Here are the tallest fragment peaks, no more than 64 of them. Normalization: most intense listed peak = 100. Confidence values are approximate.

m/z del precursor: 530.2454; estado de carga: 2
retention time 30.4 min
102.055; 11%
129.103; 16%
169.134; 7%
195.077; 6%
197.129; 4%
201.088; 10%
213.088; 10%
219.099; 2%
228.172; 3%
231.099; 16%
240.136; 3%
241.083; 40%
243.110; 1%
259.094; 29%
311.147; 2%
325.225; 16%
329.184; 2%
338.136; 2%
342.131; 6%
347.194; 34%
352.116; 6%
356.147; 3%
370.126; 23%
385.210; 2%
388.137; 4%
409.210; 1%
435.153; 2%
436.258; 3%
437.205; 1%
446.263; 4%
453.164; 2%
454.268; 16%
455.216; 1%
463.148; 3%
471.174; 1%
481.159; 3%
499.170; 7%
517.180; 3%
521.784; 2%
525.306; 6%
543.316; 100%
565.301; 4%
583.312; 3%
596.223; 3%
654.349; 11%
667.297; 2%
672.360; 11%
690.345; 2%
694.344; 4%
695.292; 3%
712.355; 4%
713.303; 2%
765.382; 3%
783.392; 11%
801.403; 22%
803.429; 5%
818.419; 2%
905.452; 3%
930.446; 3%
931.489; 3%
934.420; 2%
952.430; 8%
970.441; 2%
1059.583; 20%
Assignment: EEEEPVKEA
How sure: confident
Mods: none
Formula: C44H70N10O20
Explained intensity: 77%
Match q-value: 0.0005
Neutral mass: 1058.476 Da
What each peak is: {"219.099": "y2", "347.194": "y3", "446.263": "y4", "543.316": "y5", "672.360": "y6", "801.403": "y7", "930.446": "y8", "259.094": "b2", "388.137": "b3", "517.180": "b4", "713.303": "b6", "970.441": "b8", "201.088": "y2-H2O", "329.184": "y3-H2O", "525.306": "y5-H2O", "654.349": "y6-H2O", "783.392": "y7-H2O", "241.083": "b2-H2O", "370.126": "b3-H2O", "499.170": "b4-H2O", "596.223": "b5-H2O", "695.292": "b6-H2O", "952.430": "b8-H2O", "102.055": "a1", "231.099": "a2", "169.134": "int PV-CO", "197.129": "int PV", "228.172": "int VK", "325.225": "int PVK", "338.136": "int EEP-H2O", "356.147": "int EEP", "454.268": "int EPVK", "455.216": "int EEPV"}

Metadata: Species sampled: Homo sapiens. The sample: strain: HCT116; material: colon cancer cells. Undigested sample; no protease applied. These spectra were measured on Orbitrap Fusion Lumos.